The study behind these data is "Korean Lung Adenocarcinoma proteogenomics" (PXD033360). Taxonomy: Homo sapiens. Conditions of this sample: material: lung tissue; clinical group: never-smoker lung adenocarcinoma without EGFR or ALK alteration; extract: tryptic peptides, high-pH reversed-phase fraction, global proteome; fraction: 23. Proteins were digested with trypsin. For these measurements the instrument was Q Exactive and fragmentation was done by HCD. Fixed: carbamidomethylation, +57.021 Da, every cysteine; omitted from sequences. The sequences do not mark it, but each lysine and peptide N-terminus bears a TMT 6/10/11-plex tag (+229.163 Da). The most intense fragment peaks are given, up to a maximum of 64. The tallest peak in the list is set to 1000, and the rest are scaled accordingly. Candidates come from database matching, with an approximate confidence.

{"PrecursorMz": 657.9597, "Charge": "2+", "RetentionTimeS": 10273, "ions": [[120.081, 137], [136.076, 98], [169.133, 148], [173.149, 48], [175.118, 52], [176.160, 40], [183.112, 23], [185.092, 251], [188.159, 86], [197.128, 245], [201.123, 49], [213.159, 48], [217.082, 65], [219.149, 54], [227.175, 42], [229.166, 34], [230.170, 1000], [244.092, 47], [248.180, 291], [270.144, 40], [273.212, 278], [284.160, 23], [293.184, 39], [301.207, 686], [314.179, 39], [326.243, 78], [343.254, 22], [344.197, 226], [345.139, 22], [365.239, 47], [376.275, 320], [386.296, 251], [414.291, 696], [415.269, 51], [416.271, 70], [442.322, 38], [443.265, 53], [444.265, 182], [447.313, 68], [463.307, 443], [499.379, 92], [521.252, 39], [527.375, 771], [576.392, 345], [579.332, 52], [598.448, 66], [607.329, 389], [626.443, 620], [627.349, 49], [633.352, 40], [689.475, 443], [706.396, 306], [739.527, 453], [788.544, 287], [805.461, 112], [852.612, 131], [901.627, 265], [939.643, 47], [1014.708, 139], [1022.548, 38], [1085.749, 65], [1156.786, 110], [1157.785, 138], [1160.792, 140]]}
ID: AILVLLSK (confidence 99%)
Modifications: only the fixed ones
Error: -0.3 ppm
Share of listed intensity explained: 65%
Backbone bonds with an ion: 7 of 7
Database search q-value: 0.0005
Species: Homo sapiens
Observed mass: 1313.905 Da
Order taken from the database: none
Assigned peaks: LS-H2O internal 183.112 | LS internal 201.123 | LV internal 213.159 | IL internal 227.175 | cleaved tag 230.170 | a1+ 273.212 | b1+ 301.207 | ILV internal 326.243 | y1+ 376.275 | a2+ 386.296 | b2+ 414.291 | y2+ 463.307 | a3+ 499.379 | b3+ 527.375 | y3+ 576.392 | a4+ 598.448 | b4+ 626.443 | y4+ 689.475 | b5+ 739.527 | y5+ 788.544 | b6+ 852.612 | y6+ 901.627 | b7+ 939.643 | y7+ 1014.708